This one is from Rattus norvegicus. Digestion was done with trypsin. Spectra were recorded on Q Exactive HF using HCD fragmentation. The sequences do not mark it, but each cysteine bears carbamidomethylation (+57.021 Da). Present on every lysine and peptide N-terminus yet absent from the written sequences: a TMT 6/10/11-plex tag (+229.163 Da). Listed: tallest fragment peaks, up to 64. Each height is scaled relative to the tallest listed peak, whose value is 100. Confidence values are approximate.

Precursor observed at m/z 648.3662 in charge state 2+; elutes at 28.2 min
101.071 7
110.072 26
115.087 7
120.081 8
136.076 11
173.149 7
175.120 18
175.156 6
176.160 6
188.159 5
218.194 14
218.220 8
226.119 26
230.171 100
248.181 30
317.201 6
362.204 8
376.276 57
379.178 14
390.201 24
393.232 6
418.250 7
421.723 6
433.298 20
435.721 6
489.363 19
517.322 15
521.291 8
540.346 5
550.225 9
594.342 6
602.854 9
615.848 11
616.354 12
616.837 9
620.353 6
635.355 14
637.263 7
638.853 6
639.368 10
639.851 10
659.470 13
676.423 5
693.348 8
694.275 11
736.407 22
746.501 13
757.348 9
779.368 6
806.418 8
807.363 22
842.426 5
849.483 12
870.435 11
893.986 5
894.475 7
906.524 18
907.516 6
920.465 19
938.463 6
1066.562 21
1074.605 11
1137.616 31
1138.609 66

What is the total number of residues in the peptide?
The peptide has 7 residues.

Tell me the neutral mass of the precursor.
1294.718 Da, which is the difference m/z − 1.00728 multiplied by 2.

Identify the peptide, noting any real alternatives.
CCSGILK - very high

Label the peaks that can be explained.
{"cleaved tag": 230.171, "a1": 362.204, "y1": 376.276, "b1": 390.201, "y2": 489.363, "b2": 550.225, "b3": 637.263, "precursor-H2O++": 639.368, "precursor-NH3++": 639.851, "y4": 659.470, "b4": 694.275, "y5": 746.501, "b5": 807.363, "y6": 906.524, "b6": 920.465}

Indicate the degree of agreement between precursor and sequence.
The error is +2.7 ppm, given a calculated m/z of 648.3644.

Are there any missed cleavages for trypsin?
Missed cleavages: none.

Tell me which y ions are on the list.
y1, y2, y4, y5 and y6.